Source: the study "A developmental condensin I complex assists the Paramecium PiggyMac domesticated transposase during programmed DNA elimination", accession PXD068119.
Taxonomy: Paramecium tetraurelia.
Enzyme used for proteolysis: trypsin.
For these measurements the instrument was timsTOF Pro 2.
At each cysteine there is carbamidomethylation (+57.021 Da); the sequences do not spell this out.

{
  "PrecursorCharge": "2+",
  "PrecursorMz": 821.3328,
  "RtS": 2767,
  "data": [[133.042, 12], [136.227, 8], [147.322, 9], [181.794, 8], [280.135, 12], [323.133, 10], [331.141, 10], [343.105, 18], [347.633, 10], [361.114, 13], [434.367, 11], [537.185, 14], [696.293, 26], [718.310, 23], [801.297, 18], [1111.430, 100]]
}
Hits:
1) EACAVFYSECDYK [90%]
Calculated monoisotopic mass: 1640.6487 Da
Mass error: +1.4 ppm
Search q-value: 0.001
Precursor neutral mass: 1640.651 Da
Residues the ladder does not order: E1-C3, A4-V5, F6-Y7, S8-K13
Assignments:
801.297: y6
1111.430: y8
361.114: b3
343.105: b3-H2O
331.141: internal CAV
133.042: imm(C(cam))